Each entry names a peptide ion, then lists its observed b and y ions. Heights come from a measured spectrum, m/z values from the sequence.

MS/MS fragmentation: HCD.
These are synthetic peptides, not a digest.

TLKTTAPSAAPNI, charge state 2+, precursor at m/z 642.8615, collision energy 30
[215.139, 30] b2
[246.145, 110] y2
[343.198, 1000] y3
[357.213, 10] b7²⁺
[400.729, 10] b8²⁺
[414.235, 100] y4
[436.248, 30] b9²⁺
[444.282, 30] b4
[471.766, 20] b10²⁺
[545.329, 20] b5
[616.366, 140] b6
[669.357, 130] y7
[713.419, 10] b7
[800.451, 20] b8
[871.488, 70] b9
[942.525, 370] b10
[1070.584, 30] y11
[1153.621, 10] b12

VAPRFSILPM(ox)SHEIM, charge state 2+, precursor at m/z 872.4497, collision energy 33
[150.058, 40] y1
[171.113, 30] b2
[263.142, 20] y2
[424.267, 50] b4
[442.771, 30] b8²⁺
[491.298, 40] b9²⁺
[529.244, 60] y4
[616.276, 40] y5
[658.367, 40] b6
[676.861, 220] b12²⁺
[741.382, 720] b13²⁺
[771.451, 190] b7
[787.397, 60] y13²⁺
[797.924, 190] b14²⁺
[860.364, 190] y7
[884.535, 1000] b8
[973.448, 20] y8
[981.588, 40] b9
[1128.623, 110] b10
[1215.655, 130] b11
[1352.714, 20] b12

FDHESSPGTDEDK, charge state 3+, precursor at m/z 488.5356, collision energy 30
[147.113, 220] y1
[262.140, 350] y2
[304.132, 30] y5²⁺
[308.622, 20] b5²⁺
[352.138, 20] b6²⁺
[381.169, 1000] y7²⁺
[391.182, 190] y3
[400.162, 210] b3
[400.664, 10] b7²⁺
[424.685, 20] y8²⁺
[429.175, 20] b8²⁺
[506.209, 270] y4
[529.204, 280] b4
[607.257, 330] y5
[616.236, 210] b5
[664.278, 880] y6
[703.268, 520] b6
[761.331, 430] y7
[857.342, 60] b8

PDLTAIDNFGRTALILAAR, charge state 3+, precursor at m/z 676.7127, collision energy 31
[175.119, 80] y1
[213.087, 830] b2
[317.193, 20] y3
[326.171, 310] b3
[427.219, 80] b4
[430.277, 40] y4
[498.256, 80] b5
[521.330, 30] y10²⁺
[543.361, 40] y5
[594.864, 30] y11²⁺
[611.340, 20] b6
[651.886, 350] y12²⁺
[656.445, 40] y6
[686.846, 20] b13²⁺
[709.399, 350] y13²⁺
[726.367, 10] b7
[727.482, 20] y7
[765.941, 450] y14²⁺
[801.460, 800] y15²⁺
[828.530, 30] y8
[851.984, 1000] y16²⁺
[908.526, 660] y17²⁺
[966.039, 620] y18²⁺